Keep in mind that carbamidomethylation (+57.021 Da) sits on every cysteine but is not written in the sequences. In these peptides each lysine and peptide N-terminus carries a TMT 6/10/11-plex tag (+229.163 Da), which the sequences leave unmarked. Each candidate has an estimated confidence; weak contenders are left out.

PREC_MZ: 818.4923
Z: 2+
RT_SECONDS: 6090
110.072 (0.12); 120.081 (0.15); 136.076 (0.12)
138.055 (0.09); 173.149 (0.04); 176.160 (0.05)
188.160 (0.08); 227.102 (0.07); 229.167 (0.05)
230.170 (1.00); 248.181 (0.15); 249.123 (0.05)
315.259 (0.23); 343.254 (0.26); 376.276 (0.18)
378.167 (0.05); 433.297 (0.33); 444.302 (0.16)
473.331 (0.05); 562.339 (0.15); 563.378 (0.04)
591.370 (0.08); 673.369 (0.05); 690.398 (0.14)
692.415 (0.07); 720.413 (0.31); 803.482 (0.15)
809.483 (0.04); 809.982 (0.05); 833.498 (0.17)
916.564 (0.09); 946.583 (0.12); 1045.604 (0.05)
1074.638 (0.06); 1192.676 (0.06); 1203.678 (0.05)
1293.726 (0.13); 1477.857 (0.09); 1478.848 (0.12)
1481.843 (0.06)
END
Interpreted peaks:
376.28,y1 +K
433.30,y2 +G
562.34,y3 +E
690.40,y4 +Q
803.48,y5 +L
916.56,y6 +L
1045.60,y7 +E
1192.68,y8 +F
1293.73,y9 +T
343.25,b1 +I
444.30,b2 +T
591.37,b3 +F
720.41,b4 +E
833.50,b5 +L
946.58,b6 +L
1074.64,b7 +Q
1203.68,b8 +E
673.37,y4-17
315.26,a1
563.38,a3
692.42,a4
809.48,precursor-18^2
809.98,precursor-17^2
249.12,internal-TF
378.17,internal-TFE
120.08,Imm-F
230.17,cleaved tag
Possible sequences:
1. ITFELLQEGK [0.99]
Formula: C70[13C]8H128N14[15N]2O21; Theoretical neutral mass: 1634.9649 Da; Mass error: +3.1 ppm; Cleavages seen: 9 of 9; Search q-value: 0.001; Protein match: Alpha-1-B glycoprotein (A1BG, A0A8I3MIF9); Organism: Canis lupus; Order not shown by the fragments: none

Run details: Taxonomy: Canis lupus familiaris. The sample: material: blood plasma. Proteolysis was carried out with trypsin. Instrument used: Q Exactive Plus.